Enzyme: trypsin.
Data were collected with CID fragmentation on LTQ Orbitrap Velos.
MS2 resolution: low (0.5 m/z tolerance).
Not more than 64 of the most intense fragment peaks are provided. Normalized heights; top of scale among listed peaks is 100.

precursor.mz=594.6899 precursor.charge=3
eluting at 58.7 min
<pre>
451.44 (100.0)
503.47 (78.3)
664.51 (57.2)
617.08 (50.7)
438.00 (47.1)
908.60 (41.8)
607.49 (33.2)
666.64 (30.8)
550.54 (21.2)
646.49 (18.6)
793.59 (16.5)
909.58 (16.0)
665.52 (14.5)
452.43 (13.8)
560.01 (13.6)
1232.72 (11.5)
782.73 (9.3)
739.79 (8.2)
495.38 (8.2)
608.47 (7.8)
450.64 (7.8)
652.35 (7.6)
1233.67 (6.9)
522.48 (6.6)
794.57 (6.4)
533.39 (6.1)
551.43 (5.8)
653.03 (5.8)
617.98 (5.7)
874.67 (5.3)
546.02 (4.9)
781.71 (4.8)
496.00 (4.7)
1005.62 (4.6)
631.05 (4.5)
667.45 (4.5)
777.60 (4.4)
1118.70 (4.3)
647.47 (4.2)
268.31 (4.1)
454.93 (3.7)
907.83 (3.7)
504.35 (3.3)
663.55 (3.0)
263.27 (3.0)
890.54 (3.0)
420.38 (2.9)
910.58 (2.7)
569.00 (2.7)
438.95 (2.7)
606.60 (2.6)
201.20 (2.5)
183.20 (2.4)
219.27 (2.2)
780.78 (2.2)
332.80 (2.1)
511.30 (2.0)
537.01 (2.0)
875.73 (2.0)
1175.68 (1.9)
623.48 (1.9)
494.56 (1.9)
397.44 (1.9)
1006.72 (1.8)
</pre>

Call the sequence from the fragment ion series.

The precursor appears at m/z 594.6899 with charge 3+; its neutral mass is 1781.048 Da.

y ladder, starting at 19.018 for water plus a proton, read from the C-terminus:
y1 451.44: +432.42 = K(+304.21)
y2 550.54: +99.10 = V
y3 607.49: +56.95 = G
y4 664.51: +57.02 = G
y5 777.60: +113.09 = L/I
y6 874.67: +97.07 = P
From the end of the y ladder to the whole peptide (MH+): 907.39 = a gap that this step does not resolve

Start at 1.007 (a proton) and follow the b series from the N-terminus:
b1 420.38: +419.37 = D with the terminal +304.21
b2 533.39: +113.01 = L/I
b3 646.49: +113.10 = L/I
b4 793.59: +147.10 = F
b5 908.60: +115.01 = D
b6 1005.62: +97.02 = P
b7 1118.70: +113.08 = L/I
b8 1175.68: +56.98 = G
b9 1232.72: +57.04 = G
Between the last b ion and the whole peptide (MH+ - H2O): 531.32 = a gap that fits K(+304.21) + V (order open)

matched_peptide = [iTRAQ8plex]-DLLFDPLGGVK[iTRAQ8plex]; calculated_mass = 1781.055 Da. These steps cannot tell L from I.

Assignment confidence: 99%
Annotation:
- y1, 451.44
- y2, 550.54
- y3, 607.49
- y4, 664.51
- y4++, 332.80
- y5, 777.60
- y6, 874.67
- y6++, 438.00
- y7++, 495.38
- y8++, 569.00
- b1, 420.38
- b2, 533.39
- b3, 646.49
- b4, 793.59
- b5, 908.60
- b5++, 454.93
- b6, 1005.62
- b6++, 503.47
- b7, 1118.70
- b8, 1175.68
- b9, 1232.72
- b9++, 617.08
- b10++, 666.64
- b5-H2O, 890.54
- b7++ or y8-H2O++, 560.01
- y1 iso1, 452.43
- y2 iso1, 551.43
- y3 iso1, 608.47
- y4 iso1, 665.52
- b4 iso1, 794.57
- y6 iso1, 875.73
- b5 iso1, 909.58
- b6 iso1, 1006.72
- b9 iso1, 1233.67